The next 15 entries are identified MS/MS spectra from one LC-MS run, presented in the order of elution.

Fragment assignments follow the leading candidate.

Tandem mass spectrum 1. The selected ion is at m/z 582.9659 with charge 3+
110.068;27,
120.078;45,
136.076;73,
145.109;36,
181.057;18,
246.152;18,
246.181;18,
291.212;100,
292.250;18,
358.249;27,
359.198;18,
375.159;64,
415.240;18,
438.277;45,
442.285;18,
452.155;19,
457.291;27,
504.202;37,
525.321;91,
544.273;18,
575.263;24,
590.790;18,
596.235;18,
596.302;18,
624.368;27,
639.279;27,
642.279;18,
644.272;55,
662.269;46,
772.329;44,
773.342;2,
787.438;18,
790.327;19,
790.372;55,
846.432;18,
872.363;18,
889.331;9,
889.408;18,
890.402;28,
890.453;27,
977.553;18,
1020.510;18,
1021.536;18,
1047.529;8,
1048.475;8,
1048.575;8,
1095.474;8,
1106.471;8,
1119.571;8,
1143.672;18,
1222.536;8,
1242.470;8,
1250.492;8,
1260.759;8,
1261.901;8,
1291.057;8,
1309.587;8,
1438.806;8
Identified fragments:
* 120.078 = immonium F
* 136.076 = immonium Y
* 145.109 = cleaved tag
* 291.212 = y1
* 375.159 = b2
* 438.277 = y2
* 504.202 = b3
* 525.321 = y3
* 624.368 = y4
* 644.272 = b5-H2O
* 662.269 = b5
* 772.329 = b6-H2O
* 773.342 = b6-H2O M+1
* 787.438 = y5
* 790.327 = b6
* 872.363 = b7-NH3
* 889.408 = b7
* 1106.471 = b9-NH3
* 1222.536 = b10
* 1309.587 = b11
First choice: [+144.1021]-DDEASQVAYVSFK[+144.1021] (secure)
Precursor mass error: +2.5 ppm
Source protein: RRM domain-containing protein (COLO4_16965, A0A1R3JEU1)
Neutral mass: 1745.876 Da

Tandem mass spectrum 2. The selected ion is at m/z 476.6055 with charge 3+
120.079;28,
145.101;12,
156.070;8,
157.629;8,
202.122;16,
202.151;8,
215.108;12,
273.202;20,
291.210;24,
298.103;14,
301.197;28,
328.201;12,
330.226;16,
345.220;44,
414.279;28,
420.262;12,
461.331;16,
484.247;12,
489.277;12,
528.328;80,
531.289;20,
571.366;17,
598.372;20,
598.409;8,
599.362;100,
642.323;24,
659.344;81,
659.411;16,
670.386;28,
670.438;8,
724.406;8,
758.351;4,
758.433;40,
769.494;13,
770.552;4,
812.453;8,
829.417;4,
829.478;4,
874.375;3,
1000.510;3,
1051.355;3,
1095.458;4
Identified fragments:
* 215.108 = y2-NH3
* 273.202 = a2
* 301.197 = b2
* 328.201 = y3-NH3
* 345.220 = y3
* 414.279 = b3
* 528.328 = b4
* 531.289 = y5
* 571.366 = a5
* 599.362 = b5
* 642.323 = y6-NH3
* 659.344 = y6
* 670.386 = b6
* 758.433 = y7
* 769.494 = b7
* 812.453 = y8-NH3
* 829.478 = y8
First choice: [+144.1021]-GVLNAAVQGELGR (secure)
Precursor mass error: -4.7 ppm
Source protein: Alpha-amylase (COLO4_26508, A0A1R3HX08)
Neutral mass: 1426.795 Da

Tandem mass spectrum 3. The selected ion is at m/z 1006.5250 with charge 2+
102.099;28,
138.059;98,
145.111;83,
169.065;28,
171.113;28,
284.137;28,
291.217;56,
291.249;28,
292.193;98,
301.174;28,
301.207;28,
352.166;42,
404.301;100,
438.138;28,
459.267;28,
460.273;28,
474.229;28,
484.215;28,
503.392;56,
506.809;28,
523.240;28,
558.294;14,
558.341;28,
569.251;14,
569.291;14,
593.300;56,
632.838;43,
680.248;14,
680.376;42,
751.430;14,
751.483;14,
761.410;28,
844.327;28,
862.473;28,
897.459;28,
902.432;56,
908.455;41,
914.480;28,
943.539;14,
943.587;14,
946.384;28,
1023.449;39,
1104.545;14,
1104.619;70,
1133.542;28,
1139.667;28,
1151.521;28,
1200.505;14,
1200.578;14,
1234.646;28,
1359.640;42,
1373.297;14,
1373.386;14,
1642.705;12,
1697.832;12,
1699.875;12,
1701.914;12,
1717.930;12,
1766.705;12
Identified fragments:
* 145.111 = cleaved tag
* 291.217 = y1
* 404.301 = y2
* 460.273 = b3-H2O
* 593.300 = b4
* 761.410 = b6-H2O
* 908.455 = b7
* 1023.449 = b8
* 1104.619 = y8
* 1133.542 = b9-H2O
* 1151.521 = b9
First choice: [+144.1021]-FVSDSVEDQTEQVLK[+144.1021] (probable)
Precursor mass error: +0.1 ppm
Source protein: YjgF-like protein (COLO4_09663, A0A1R3KBG8)
Neutral mass: 2011.035 Da

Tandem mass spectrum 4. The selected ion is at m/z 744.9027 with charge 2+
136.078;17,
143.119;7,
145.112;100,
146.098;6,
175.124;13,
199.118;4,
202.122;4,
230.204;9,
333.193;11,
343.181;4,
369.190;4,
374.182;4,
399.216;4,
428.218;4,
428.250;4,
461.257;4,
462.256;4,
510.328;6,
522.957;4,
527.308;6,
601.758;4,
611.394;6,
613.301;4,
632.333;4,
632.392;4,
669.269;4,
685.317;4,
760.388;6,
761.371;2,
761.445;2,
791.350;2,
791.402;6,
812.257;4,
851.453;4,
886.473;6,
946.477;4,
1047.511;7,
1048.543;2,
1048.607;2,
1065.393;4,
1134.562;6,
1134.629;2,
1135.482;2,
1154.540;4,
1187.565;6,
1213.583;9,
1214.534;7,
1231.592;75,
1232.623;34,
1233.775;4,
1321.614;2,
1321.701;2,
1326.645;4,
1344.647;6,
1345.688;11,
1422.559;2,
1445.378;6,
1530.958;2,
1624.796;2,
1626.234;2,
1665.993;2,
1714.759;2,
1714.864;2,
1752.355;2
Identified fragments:
* 145.112 = cleaved tag
* 175.124 = y1
* 230.204 = a1
* 333.193 = y3
* 428.218 = internal-QGIE
* 632.333 = y6
* 760.388 = y7
* 946.477 = y8
* 1047.511 = y9
* 1134.562 = y10
* 1213.583 = y11-H2O
* 1214.534 = y11-NH3
* 1231.592 = y11
First choice: [+144.1021]-IPSTWQGIEASR (secure)
Precursor mass error: +3.6 ppm
Source protein: Transaldolase (COLO4_37215, A0A1R3G335)
Neutral mass: 1487.791 Da

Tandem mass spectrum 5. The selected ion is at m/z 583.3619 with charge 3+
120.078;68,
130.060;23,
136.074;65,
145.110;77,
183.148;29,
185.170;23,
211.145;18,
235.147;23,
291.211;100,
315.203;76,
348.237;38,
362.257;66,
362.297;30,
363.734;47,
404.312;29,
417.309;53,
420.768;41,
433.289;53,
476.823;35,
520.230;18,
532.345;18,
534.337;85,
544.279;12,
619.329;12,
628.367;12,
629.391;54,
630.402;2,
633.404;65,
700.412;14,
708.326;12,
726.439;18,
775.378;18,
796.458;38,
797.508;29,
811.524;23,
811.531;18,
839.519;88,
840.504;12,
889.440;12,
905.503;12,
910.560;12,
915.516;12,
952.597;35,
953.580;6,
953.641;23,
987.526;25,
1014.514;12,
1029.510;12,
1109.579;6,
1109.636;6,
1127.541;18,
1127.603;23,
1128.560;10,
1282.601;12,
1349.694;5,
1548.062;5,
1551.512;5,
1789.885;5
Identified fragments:
* 136.074 = immonium Y
* 145.110 = cleaved tag
* 183.148 = internal-PL-CO
* 211.145 = internal-PL
* 291.211 = y1
* 315.203 = b3++
* 362.257 = y2
* 363.734 = b4++
* 417.309 = b1
* 433.289 = y3
* 476.823 = b6++
* 534.337 = y4
* 629.391 = b3
* 630.402 = b3 M+1
* 633.404 = y5
* 726.439 = b4
* 796.458 = y6
* 811.531 = a5
* 839.519 = b5
* 952.597 = b6
First choice: [+144.1021]-K[+144.1021]PDPLIYVTAAK[+144.1021] (secure)
Precursor mass error: +1.7 ppm
Source protein: HAD-superfamily hydrolase, subfamily IA, variant 3 (COLO4_27272, A0A1R3HS97)
Neutral mass: 1747.064 Da

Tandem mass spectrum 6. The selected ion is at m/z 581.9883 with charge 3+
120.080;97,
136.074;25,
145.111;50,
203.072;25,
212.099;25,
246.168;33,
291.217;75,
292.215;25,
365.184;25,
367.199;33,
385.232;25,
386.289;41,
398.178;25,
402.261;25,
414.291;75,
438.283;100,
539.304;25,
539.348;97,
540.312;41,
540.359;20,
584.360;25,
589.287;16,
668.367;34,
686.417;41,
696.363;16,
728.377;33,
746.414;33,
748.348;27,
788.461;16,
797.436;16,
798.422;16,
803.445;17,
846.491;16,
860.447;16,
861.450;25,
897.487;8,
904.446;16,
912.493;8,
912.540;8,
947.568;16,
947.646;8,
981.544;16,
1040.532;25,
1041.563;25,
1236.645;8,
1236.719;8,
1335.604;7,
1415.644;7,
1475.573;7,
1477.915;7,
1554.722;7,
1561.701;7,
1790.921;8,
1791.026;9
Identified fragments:
* 120.080 = immonium F
* 145.111 = cleaved tag
* 291.217 = y1
* 385.232 = y5-H2O++
* 386.289 = a3
* 414.291 = b3
* 438.283 = y2
* 539.348 = y3
* 540.359 = y3 M+1
* 584.360 = b5-H2O
* 668.367 = y4-H2O
* 686.417 = y4
* 728.377 = b7-H2O
* 746.414 = b7
* 803.445 = b8
* 860.447 = b9
* 981.544 = y8-NH3
* 1040.532 = b11-H2O
First choice: [+144.1021]-LGVSTSGGGPTFTFK[+144.1021] (secure)
Precursor mass error: -0.9 ppm
Source protein: Proteinase inhibitor I3, Kunitz legume (COLO4_17376, A0A1R3JCZ4)
Neutral mass: 1742.943 Da

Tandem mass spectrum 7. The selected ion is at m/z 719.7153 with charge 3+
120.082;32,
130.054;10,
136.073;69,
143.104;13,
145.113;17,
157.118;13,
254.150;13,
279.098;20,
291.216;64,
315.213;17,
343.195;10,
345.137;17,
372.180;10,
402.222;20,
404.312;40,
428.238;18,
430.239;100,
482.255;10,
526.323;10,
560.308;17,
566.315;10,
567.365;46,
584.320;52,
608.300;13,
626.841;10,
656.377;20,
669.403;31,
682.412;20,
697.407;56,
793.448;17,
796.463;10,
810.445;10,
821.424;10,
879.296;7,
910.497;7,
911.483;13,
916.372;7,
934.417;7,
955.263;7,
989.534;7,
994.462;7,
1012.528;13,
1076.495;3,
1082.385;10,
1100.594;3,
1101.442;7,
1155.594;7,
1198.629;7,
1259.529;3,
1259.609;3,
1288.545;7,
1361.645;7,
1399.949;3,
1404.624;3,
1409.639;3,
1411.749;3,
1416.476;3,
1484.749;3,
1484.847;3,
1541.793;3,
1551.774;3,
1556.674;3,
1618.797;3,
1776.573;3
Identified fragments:
* 136.073 = immonium Y
* 145.113 = cleaved tag
* 279.098 = internal-YD
* 291.216 = y1
* 315.213 = b2
* 345.137 = internal-TQD
* 404.312 = y2
* 430.239 = b3
* 566.315 = b5-H2O
* 567.365 = y3
* 584.320 = b5
* 669.403 = a6
* 682.412 = y4
* 697.407 = b6
* 793.448 = y5-NH3
* 796.463 = b7
* 810.445 = y5
* 911.483 = y6
* 1012.528 = y7
* 1198.629 = y9
* 1361.645 = y10
First choice: [+144.1021]-AVDPGLVYDATTQDYIK[+144.1021] (secure)
Precursor mass error: -0.2 ppm
Source protein: Peptidase S8/S53 domain-containing protein (COLO4_11437, A0A1R3K4H9)
Neutral mass: 2156.124 Da

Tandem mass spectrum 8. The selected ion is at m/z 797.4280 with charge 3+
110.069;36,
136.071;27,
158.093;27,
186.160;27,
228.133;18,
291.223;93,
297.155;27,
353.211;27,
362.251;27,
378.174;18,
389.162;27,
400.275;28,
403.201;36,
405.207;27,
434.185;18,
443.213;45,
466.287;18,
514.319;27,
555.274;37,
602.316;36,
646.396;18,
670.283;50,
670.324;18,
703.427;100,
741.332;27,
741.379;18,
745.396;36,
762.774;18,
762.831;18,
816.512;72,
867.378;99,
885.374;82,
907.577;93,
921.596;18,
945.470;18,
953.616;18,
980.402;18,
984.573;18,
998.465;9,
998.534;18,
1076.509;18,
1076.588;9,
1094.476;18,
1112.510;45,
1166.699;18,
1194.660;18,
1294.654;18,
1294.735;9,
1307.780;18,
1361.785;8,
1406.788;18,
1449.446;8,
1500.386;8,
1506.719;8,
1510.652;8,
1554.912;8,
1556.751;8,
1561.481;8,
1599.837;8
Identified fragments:
* 110.069 = immonium H
* 228.133 = internal-IGG
* 291.223 = y1
* 434.185 = b8-H2O++
* 555.274 = b4
* 646.396 = y4
* 670.283 = b5
* 703.427 = y5
* 741.332 = b6
* 816.512 = y6
* 867.378 = b8-H2O
* 885.374 = b8
* 998.465 = b9
* 1094.476 = b11-H2O
* 1112.510 = b11
* 1294.654 = b13-H2O
* 1556.751 = b15-H2O
First choice: [+144.1021]-HSADDAGSIGGISYVLGNQIK[+144.1021] (secure)
Precursor mass error: +5.9 ppm
Source protein: 23 kDa jasmonate-induced protein-like protein (COLO4_10462, A0A1R3K8F3)
Neutral mass: 2389.262 Da

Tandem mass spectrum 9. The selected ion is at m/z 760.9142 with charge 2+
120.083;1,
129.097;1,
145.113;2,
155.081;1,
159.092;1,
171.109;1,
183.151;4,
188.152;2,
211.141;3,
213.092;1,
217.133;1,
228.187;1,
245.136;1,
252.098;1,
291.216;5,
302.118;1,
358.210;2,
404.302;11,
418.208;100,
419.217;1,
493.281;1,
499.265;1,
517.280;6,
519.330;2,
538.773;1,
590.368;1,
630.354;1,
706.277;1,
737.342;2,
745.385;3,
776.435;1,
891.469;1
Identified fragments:
* 145.113 = cleaved tag
* 159.092 = immonium W
* 188.152 = a1
* 291.216 = y1
* 302.118 = internal-DW
* 404.302 = y2
* 418.208 = b3
* 419.217 = b3 M+1
* 499.265 = b4-H2O
* 517.280 = b4
* 519.330 = y3
* 590.368 = y4
* 630.354 = b5
* 745.385 = b6
* 776.435 = y5
* 891.469 = y6
First choice: [+144.1021]-ASDVIDWADIK[+144.1021] (secure)
Precursor mass error: +0.8 ppm
Source protein: 23 kDa jasmonate-induced protein-like protein (COLO4_10462, A0A1R3K8F3)
Neutral mass: 1519.814 Da

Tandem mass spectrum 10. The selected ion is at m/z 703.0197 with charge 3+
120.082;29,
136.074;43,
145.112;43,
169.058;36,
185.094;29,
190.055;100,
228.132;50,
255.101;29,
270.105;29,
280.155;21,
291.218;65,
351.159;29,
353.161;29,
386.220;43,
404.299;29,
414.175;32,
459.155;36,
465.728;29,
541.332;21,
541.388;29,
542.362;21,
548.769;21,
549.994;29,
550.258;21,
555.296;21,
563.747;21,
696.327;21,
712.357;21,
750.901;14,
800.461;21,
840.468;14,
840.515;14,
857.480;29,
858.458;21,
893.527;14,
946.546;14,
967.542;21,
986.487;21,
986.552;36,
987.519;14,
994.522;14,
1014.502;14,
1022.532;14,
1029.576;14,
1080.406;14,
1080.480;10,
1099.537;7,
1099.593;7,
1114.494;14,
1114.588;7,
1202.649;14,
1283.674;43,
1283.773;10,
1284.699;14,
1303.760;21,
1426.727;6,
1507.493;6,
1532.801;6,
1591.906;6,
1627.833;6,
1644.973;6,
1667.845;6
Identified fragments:
* 120.082 = immonium F
* 145.112 = cleaved tag
* 190.055 = b1
* 255.101 = b2-CH4SO
* 291.218 = y1
* 404.299 = y2
* 459.155 = b4-H2O
* 800.461 = y5
* 840.468 = y6-NH3
* 857.480 = y6
* 986.552 = y7
* 1099.593 = y8
* 1283.674 = y10
* 1284.699 = y10 M+1
First choice: [+42.0106]-M[+15.9949]EGTVFTPSLEGMQHIK[+144.1021] (secure)
Precursor mass error: +5.9 ppm
Source protein: Glycolipid transfer protein domain-containing protein (COLO4_15912, A0A1R3JKS7)
Neutral mass: 2106.037 Da

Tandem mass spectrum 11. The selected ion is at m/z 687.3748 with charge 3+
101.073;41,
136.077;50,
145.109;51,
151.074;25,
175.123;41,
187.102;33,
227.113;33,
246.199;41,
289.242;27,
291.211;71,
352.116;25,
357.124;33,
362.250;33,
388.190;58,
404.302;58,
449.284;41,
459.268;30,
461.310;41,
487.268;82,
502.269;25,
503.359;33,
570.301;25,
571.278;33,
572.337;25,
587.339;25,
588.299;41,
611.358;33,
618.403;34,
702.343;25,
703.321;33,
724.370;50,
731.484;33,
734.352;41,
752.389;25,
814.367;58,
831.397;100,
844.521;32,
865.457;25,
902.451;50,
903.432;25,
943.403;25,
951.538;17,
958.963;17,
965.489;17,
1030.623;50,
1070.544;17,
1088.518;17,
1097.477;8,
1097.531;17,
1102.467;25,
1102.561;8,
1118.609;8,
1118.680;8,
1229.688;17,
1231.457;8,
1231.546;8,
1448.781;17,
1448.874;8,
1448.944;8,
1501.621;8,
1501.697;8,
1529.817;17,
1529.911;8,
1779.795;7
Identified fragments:
* 101.073 = immonium Q
* 145.109 = cleaved tag
* 291.211 = y1
* 388.190 = b2
* 404.302 = y2
* 459.268 = a3
* 487.268 = b3
* 503.359 = y3
* 570.301 = b4-H2O
* 571.278 = b4-NH3
* 588.299 = b4
* 618.403 = y4
* 702.343 = b5
* 731.484 = y5
* 814.367 = b6-NH3
* 831.397 = b6
* 902.451 = b7
* 1030.623 = y8
* 1229.688 = y10
First choice: [+144.1021]-ENVTNEAQGEILDVIK[+144.1021] (secure)
Precursor mass error: -0.7 ppm
Source protein: Dimeric alpha-beta barrel (COLO4_18119, A0A1R3JA96)
Neutral mass: 2059.103 Da

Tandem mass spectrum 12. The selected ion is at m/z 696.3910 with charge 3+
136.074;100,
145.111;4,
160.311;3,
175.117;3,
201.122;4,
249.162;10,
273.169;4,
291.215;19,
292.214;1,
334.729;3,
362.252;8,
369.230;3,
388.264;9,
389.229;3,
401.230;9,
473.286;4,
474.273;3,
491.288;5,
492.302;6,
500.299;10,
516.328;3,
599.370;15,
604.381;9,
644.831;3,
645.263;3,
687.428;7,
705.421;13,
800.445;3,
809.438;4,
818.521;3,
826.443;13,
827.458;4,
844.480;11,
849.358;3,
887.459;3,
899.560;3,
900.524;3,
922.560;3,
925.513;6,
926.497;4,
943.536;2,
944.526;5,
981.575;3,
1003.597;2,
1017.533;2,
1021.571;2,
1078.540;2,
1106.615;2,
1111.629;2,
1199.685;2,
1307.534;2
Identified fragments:
* 136.074 = immonium Y
* 145.111 = cleaved tag
* 201.122 = internal-TV
* 273.169 = b1
* 291.215 = y1
* 292.214 = y1 M+1
* 362.252 = y2
* 401.230 = b2
* 473.286 = y3-H2O
* 474.273 = y3-NH3
* 491.288 = y3
* 500.299 = b3
* 599.370 = b4
* 604.381 = y4
* 687.428 = y5-H2O
* 705.421 = y5
* 818.521 = y6
* 826.443 = b7-H2O
* 827.458 = b7-NH3
* 844.480 = b7
* 925.513 = b8-H2O
* 926.497 = b8-NH3
* 943.536 = b8
* 981.575 = y7
* 1106.615 = b9
First choice: [+144.1021]-QQVVSGTVYYITLEAK[+144.1021] (secure)
Precursor mass error: -2.0 ppm
Source protein: Cysteine proteinase inhibitor (COLO4_33263, A0A1R3GVF6)
Neutral mass: 2086.151 Da

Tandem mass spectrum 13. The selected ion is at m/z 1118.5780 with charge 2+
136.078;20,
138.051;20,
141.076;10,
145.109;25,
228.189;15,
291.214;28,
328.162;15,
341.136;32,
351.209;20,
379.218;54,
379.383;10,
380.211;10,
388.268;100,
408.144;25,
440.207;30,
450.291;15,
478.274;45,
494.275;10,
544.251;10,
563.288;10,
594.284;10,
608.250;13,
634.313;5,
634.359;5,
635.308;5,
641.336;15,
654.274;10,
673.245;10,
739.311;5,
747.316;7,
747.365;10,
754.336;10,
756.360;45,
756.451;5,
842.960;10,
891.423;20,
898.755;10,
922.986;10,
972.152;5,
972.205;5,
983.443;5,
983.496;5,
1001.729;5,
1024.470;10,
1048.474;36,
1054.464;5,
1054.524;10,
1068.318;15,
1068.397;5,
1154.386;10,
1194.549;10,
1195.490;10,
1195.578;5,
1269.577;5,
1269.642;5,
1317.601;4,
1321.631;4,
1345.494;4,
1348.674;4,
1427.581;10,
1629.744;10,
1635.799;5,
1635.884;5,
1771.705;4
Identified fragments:
* 136.078 = immonium Y
* 145.109 = cleaved tag
* 291.214 = y1
* 351.209 = a2
* 379.218 = b2
* 388.268 = y2
* 408.144 = internal-DYE
* 450.291 = a3
* 478.274 = b3
* 641.336 = b4
* 756.360 = b5
* 1048.474 = b7
* 1195.578 = b8
* 1635.799 = b12
First choice: [+144.1021]-YAVYDYEFLTPENVPK[+144.1021] (secure)
Precursor mass error: +3.2 ppm
Source protein: Actin-binding, cofilin/tropomyosin type (COLO4_14850, A0A1R3JQY7)
Neutral mass: 2235.141 Da

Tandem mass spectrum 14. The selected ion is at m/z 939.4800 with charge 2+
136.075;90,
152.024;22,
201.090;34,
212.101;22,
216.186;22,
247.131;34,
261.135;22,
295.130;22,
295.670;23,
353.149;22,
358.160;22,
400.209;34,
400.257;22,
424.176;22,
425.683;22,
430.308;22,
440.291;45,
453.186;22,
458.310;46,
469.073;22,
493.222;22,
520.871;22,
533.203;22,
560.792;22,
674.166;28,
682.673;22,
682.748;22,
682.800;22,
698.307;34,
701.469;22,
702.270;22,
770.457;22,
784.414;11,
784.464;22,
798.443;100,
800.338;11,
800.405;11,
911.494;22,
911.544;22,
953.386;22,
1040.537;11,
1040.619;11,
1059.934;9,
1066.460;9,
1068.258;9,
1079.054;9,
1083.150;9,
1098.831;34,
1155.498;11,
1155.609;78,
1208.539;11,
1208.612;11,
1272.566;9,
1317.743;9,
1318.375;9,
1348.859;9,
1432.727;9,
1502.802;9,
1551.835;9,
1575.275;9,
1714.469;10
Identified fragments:
* 136.075 = immonium Y
* 216.186 = a1
* 247.131 = y2
* 358.160 = y3-H2O
* 430.308 = a3
* 440.291 = b3-H2O
* 458.310 = b3
* 698.307 = internal-PNEIED
* 770.457 = a6
* 798.443 = b6
* 911.544 = b7
* 1155.609 = b9
* 1502.802 = b12
First choice: [+144.1021]-VLTPNEIEDYLAEVE (secure)
Precursor mass error: +1.4 ppm
Source protein: Proteasome subunit alpha type (COLO4_30995, A0A1R3H6F3)
Neutral mass: 1876.945 Da

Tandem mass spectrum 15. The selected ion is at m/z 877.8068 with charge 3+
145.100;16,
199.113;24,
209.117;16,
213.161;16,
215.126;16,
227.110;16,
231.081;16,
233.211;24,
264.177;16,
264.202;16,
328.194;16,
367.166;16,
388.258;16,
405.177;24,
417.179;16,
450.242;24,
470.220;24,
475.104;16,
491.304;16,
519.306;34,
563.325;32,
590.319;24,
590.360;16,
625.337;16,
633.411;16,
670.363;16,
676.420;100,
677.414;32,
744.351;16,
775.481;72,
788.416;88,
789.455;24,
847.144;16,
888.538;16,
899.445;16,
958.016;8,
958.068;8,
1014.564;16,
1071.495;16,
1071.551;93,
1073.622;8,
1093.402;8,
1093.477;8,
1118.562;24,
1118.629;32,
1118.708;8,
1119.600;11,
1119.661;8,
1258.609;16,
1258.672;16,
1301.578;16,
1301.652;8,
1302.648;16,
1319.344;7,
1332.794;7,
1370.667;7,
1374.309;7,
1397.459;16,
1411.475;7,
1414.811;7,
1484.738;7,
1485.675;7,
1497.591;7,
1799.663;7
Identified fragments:
* 213.161 = internal-LV
* 264.177 = a1
* 450.242 = b3
* 563.325 = b4
* 590.319 = y6
* 676.420 = b5
* 677.414 = b5 M+1
* 775.481 = b6
* 788.416 = y8
* 888.538 = b7
* 899.445 = y9-H2O
* 1071.551 = y11
* 1118.629 = b9
* 1301.652 = y13
First choice: [+144.1021]-FGTLLVLDDLVTEGPEPTSATVGR (probable)
Precursor mass error: +2.3 ppm
Source protein: Dirigent protein (COLO4_30584, A0A1R3H818)
Neutral mass: 2630.399 Da

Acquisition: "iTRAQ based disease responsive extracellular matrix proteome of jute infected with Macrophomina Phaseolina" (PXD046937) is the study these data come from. The specimen is from Corchorus olitorius. The study asks how the extracellular matrix (cell wall) proteome of jute seedlings changes over time after infection with the stem rot fungus Macrophomina phaseolina. An uninfected control and samples taken at 24, 48 and 96 hours post infection were labelled with iTRAQ 4-plex, pooled, split by SCX into eight fractions and analysed by LC-MS/MS, with four biological replicates described. ECM proteins extracted with CaCl2 buffer from seedlings, acetone washed, trypsin digested, iTRAQ 4-plex labelled, pooled, SCX fractionated into 8 fractions, nanoLC-MS/MS on TripleTOF 6600 in IDA mode. Conditions of this sample: run type: fraction series; material: seedling extracellular matrix; extract: CaCl2-extracted cell wall proteins; itraq mix: uninfected control (114), Macrophomina phaseolina infected 24 h (115), 48 h (116), 96 h (117); fraction: SCX fraction 6. Proteolysis was carried out with trypsin. Acquisition was done on TripleTOF 6600.